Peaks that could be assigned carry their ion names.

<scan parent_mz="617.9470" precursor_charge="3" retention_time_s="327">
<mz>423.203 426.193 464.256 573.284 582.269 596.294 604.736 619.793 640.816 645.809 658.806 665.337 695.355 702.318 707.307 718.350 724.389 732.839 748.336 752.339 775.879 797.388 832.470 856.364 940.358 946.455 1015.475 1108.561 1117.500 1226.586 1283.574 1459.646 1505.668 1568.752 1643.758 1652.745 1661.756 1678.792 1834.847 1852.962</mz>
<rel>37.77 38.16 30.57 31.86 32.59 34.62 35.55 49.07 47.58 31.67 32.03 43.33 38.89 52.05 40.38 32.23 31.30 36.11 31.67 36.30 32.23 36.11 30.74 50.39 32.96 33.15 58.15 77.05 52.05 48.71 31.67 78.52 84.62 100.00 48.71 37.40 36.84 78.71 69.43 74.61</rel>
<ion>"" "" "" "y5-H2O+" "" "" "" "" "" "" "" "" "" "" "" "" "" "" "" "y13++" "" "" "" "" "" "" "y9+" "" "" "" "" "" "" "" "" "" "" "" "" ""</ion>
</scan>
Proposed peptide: NSFTC[Carbamidomethyl]QVTHEGN[Deamidated]TVEK [possible, 40%] or something unlisted [possible, 60%]
Measured neutral mass: 1850.819 Da

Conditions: Organism(s): Saccharomyces cerevisiae. The sample: genotype: wild type; method: TiO2 phospho enrichment, timsTOF Flex ddaPASEF. The proteins were cleaved with trypsin.